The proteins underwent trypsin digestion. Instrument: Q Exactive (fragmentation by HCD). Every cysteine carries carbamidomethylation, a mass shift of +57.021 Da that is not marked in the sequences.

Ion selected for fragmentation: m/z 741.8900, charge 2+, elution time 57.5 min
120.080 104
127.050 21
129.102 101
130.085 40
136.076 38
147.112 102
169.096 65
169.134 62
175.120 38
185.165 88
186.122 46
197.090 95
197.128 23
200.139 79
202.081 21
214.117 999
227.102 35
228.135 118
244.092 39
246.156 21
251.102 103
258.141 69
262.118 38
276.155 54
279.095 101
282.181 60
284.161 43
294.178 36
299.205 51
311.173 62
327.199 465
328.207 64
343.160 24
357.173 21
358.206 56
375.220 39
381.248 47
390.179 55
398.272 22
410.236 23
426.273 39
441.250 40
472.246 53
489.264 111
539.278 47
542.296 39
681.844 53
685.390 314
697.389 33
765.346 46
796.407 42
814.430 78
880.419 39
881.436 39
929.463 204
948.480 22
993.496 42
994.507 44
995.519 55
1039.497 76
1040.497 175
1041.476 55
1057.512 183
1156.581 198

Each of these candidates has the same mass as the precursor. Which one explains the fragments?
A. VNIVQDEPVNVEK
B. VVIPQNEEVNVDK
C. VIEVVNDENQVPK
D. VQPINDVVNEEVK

Option A. Compare the matched b and y ions: 13 for A, 1 for B, 1 for C and 3 for D.

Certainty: 99%
Peak identities: 129.102 is y1-H2O; 130.085 is y1-NH3; 147.112 is y1; 169.134 is PV-CO internal; 186.122 is a2; 197.090 is b2-NH3; 197.128 is PV internal; 200.139 is NI-CO internal; 214.117 is b2; 227.102 is EP internal; 228.135 is NI internal; 244.092 is QD internal; 258.141 is y2-H2O; 276.155 is y2; 299.205 is a3; 311.173 is PVN internal; 327.199 is b3; 343.160 is VQD internal; 375.220 is y3; 398.272 is a4; 410.236 is PVNV internal; 426.273 is b4; 472.246 is y4-NH3; 489.264 is y4; 539.278 is PVNVE internal; 685.390 is y6; 796.407 is y7-H2O; 814.430 is y7; 929.463 is y8; 994.507 is b9; 995.519 is b9 iso1; 1039.497 is y9-H2O; 1040.497 is y9-NH3; 1057.512 is y9; 1156.581 is y10